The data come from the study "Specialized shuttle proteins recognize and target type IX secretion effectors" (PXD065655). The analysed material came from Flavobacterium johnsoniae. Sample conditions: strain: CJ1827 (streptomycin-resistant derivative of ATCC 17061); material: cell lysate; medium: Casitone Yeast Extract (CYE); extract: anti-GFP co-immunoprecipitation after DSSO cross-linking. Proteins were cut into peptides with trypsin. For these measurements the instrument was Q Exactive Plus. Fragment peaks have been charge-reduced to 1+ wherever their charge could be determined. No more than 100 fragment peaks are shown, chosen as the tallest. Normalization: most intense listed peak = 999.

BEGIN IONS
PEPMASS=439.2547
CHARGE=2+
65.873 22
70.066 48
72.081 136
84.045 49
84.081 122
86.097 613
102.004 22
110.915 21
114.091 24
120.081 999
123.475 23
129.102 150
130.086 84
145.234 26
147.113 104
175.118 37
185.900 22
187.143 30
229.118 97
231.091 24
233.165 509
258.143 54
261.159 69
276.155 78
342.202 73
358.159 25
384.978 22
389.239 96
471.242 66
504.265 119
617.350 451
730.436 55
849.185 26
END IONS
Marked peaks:
y(1) 147.11
y(2) 276.16
y(3) 389.24
y(4) 504.27
y(5) 617.35
y(6) 730.44
b(2) 261.16
y(1)-H2O 129.10
y(1)-NH3 130.09
y(2)-H2O 258.14
a(2) 233.17
internal-ID 229.12
internal-LID 342.20
internal-DLE 358.16
internal-IDLE 471.24
immonium E-H2O 84.05
immonium K-NH3 84.08
immonium L/I 86.10
immonium F 120.08
ID: FLIDLEK
Conf.: 50%
Other contenders: FLLDLEK [50%]
These differ only by I and L, which have the same mass.